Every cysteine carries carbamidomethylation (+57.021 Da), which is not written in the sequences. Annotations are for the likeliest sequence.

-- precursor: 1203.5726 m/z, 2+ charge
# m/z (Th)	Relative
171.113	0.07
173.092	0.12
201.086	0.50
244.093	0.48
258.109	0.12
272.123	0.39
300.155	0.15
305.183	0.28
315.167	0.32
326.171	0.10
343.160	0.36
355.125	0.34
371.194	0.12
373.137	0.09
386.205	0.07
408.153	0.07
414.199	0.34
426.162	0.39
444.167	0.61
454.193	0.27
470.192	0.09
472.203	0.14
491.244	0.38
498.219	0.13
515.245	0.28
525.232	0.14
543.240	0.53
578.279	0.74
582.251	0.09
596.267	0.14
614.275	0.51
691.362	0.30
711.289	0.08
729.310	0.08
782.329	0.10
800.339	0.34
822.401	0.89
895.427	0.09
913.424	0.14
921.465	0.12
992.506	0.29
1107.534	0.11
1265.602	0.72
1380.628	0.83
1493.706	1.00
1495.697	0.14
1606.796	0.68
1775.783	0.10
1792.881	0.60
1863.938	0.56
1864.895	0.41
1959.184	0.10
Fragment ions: {"305.183": "y3", "491.244": "y5", "578.279": "y6", "691.362": "y7", "822.401": "y8", "921.465": "y9", "992.506": "y10", "1107.534": "y11", "1265.602": "y13", "1380.628": "y14", "1493.706": "y15", "1606.796": "y16", "201.086": "b2", "272.123": "b3", "444.167": "b5", "543.240": "b6", "614.275": "b7", "729.310": "b8", "800.339": "b9", "913.424": "b10", "426.162": "b5-H2O", "525.232": "b6-H2O", "596.267": "b7-H2O", "711.289": "b8-H2O", "782.329": "b9-H2O", "173.092": "a2", "515.245": "a6", "171.113": "internal VA", "244.093": "internal AGD", "258.109": "internal EAG", "300.155": "internal N[Deamidated]AI", "343.160": "internal AGDV", "371.194": "internal AN[Deamidated]AI", "373.137": "internal EAGD"}
Putative peptide: AEAGDVAN[Deamidated]AILDGTDAVMLSGESAK
Confidence: 0.95
Chemical formula: C99H164N26O41S
Precursor mass error: +1.6 ppm
Intensity explained: 75%
Backbone bonds with an ion: 18 of 24
Source protein: Pyruvate kinase I (pykF, P0AD62)
Protein positions: 293-317

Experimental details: The specimen is from Escherichia coli. Recorded for this sample: run type: fraction series; material: cells; pool: peptides of all growth temperatures (37°C and 42°C); extract: high pH reversed-phase peptide fraction. Proteins were digested with trypsin. Acquisition was done on Q Exactive.